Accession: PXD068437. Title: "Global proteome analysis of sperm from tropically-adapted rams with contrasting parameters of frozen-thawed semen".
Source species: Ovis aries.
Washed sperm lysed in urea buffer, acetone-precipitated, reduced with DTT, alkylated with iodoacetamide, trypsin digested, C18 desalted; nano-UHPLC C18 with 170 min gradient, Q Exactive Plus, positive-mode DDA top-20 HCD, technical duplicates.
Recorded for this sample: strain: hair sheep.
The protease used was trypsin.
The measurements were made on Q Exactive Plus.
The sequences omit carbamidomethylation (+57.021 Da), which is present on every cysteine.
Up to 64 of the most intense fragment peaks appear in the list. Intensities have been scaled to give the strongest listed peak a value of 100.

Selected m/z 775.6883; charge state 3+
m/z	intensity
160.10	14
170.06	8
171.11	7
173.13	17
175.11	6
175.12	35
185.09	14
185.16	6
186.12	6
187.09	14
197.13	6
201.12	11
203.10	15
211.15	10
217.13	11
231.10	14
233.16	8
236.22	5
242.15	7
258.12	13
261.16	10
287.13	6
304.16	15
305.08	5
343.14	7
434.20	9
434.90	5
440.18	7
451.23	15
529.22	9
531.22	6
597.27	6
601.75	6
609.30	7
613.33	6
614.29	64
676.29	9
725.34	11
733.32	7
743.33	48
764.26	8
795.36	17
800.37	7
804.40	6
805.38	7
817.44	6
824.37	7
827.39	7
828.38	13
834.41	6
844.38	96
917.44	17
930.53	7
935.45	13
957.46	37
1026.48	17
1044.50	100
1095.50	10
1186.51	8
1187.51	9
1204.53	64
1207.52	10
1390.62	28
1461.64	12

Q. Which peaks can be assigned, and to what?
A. 175.12 is y1 +R | 304.16 is y2 +E | 451.23 is y3 +F | 614.29 is y4 +Y | 743.33 is y5 +E | 844.38 is y6 +T | 957.46 is y7 +L | 1044.50 is y8 +S | 1204.53 is y9 +C | 1390.62 is y10 +W | 1461.64 is y11 +A | 203.10 is b2 +TT | 935.45 is b10 | 287.13 is y2-NH3 | 434.20 is y3-NH3 | 597.27 is y4-NH3 | 1026.48 is y8-H2O | 1186.51 is y9-H2O | 1187.51 is y9-NH3 | 185.09 is b2-H2O | 529.22 is b6-H2O | 676.29 is b7-H2O | 733.32 is b8-H2O | 917.44 is b10-H2O | 175.11 is a2 | 171.11 is GL internal | 173.13 is SL-CO internal | 201.12 is SL internal | 231.10 is TE internal | 242.15 is GLA internal | 258.12 is AW internal | 440.18 is EYF internal

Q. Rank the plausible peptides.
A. TTEGSAFGLAWCSLTEYFER
Confidence: 0.99

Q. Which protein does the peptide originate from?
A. Binder of sperm 5 (BSP5, A0AC11CGR6), residues 123 to 142; the same sequence is also encoded elsewhere (other genes: 1).

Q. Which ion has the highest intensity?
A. You are looking at y8 at m/z 1044.50, which corresponds to the last 8 residues (SLTEYFER), charge 1+.

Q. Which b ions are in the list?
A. b2 and b10.

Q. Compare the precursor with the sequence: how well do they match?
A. The error is +0.5 ppm, given a calculated m/z of 775.6879.